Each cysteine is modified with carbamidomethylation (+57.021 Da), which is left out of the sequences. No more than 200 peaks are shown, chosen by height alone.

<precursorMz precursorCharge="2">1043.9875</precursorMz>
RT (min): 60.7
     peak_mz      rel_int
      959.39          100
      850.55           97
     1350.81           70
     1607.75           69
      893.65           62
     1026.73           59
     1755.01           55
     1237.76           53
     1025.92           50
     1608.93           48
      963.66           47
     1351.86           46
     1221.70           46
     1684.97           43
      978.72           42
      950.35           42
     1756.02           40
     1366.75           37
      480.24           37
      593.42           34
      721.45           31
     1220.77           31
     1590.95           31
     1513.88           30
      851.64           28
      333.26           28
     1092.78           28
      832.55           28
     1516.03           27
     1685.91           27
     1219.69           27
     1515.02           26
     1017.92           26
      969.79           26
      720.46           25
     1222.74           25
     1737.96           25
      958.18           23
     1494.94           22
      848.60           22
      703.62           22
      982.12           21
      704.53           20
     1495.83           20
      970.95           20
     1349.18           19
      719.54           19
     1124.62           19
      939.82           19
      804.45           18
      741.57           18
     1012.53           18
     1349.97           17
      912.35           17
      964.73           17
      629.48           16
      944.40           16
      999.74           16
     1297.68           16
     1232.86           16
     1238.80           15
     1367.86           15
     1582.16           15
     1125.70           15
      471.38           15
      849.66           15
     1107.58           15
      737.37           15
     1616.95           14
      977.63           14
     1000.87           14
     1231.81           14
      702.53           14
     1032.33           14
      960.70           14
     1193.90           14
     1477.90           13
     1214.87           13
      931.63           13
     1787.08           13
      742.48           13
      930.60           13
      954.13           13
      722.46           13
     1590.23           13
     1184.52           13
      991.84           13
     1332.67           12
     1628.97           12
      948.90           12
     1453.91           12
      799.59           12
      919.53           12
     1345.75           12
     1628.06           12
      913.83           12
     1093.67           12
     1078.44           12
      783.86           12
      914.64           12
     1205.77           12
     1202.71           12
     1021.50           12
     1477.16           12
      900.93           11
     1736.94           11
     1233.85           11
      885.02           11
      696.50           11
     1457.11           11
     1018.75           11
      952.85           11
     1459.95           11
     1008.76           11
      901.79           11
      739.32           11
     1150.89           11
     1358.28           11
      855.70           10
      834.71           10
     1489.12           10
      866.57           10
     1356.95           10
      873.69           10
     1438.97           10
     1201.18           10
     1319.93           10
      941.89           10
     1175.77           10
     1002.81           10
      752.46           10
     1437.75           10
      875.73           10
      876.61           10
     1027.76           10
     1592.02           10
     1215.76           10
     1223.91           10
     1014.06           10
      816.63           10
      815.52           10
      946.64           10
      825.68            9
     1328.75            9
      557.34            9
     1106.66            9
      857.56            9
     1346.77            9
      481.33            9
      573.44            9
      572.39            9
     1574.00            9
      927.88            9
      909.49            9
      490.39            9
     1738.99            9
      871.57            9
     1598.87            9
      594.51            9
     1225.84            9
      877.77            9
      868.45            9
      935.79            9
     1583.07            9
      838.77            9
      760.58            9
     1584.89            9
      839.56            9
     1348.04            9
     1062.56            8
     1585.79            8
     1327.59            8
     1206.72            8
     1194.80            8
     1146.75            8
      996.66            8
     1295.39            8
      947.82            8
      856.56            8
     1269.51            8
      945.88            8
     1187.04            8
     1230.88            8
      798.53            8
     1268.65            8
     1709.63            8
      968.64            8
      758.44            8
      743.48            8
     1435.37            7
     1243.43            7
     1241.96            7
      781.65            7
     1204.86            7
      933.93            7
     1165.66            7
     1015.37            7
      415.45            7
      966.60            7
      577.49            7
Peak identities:
333.26	y3
480.24	y4
593.42	y5
721.45	y6
850.55	y7
963.66	y8
1092.78	y9
1221.70	y10
1350.81	y11
1513.88	y12
1684.97	y14
893.65	y15^2
959.39	y16^2
737.37	b7
866.57	b8
1124.62	b10
1237.76	b11
1366.75	b12
1607.75	b14
1755.01	b15
832.55	y7-H2O
946.64	y8-NH3
1204.86	y10-NH3
557.34	b6-NH3
719.54	b7-H2O
720.46	b7-NH3
848.60	b8-H2O
1107.58	b10-NH3
1219.69	b11-H2O
1736.94	b15-H2O
481.33	y4 M+1
594.51	y5 M+1
722.46	y6 M+1
849.66	b8-H2O M+1
851.64	y7 M+1
964.73	y8 M+1
1093.67	y9 M+1
1125.70	b10 M+1
1222.74	y10 M+1
1238.80	b11 M+1
1351.86	y11 M+1
1367.86	b12 M+1
1515.02	y12 M+1
1608.93	b14 M+1
1685.91	y14 M+1
1756.02	b15 M+1
Plausible peptides:
  GIMTGNYEEEIEQLFKGE (very high)
Calculated monoisotopic mass: 2085.9565 Da
Mass error: +1.9 ppm
Matched intensity: 42%
Bonds covered: 13 of 17
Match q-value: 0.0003
From protein: Methylthioribose-1-phosphate isomerase (mtnA, O31662)
Position in protein: 333-350
Precursor neutral mass: 2085.960 Da
Specificity: one end was not made by the enzyme
Order not shown by the fragments: G1-I2, G5-N6, K16-E18

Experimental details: The sample analysed here came from Bacillus subtilis subsp. subtilis str. 168. Recorded for this sample: strain: 168 trp+; material: cells (intracellular proteins); extract: Arg-C digest; method: LTQ Orbitrap Elite, CID. Ion dissociation was performed by CID. Fragment tolerance: 0.5 m/z.